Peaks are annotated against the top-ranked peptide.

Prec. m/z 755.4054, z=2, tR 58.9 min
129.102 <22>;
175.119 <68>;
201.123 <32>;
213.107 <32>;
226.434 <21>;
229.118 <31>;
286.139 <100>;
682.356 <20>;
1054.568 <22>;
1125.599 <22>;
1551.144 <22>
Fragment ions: [(175.119, "y1+ +R"), (682.356, "y6+"), (1054.568, "y10+"), (1125.599, "y11+ +A"), (229.118, "b2+ +DL"), (286.139, "b3+ +G"), (201.123, "a2+")]
Assignment: DLGVATATVHADLAR
Match confidence: fairly high, 90%
Modifications: none
Mass error: +1.0 ppm
Share of listed intensity explained: 75%
Bond coverage: 6 of 14
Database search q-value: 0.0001
Neutral mass: 1508.796 Da
Residues whose order the peaks leave open: D1-L2, T6-V9, H10-A14

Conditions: Sampled organism(s): Microbacterium sp. LEw-1055. The sample: strain: Viu22. Cleaved with trypsin. MS instrument: Q Exactive HF.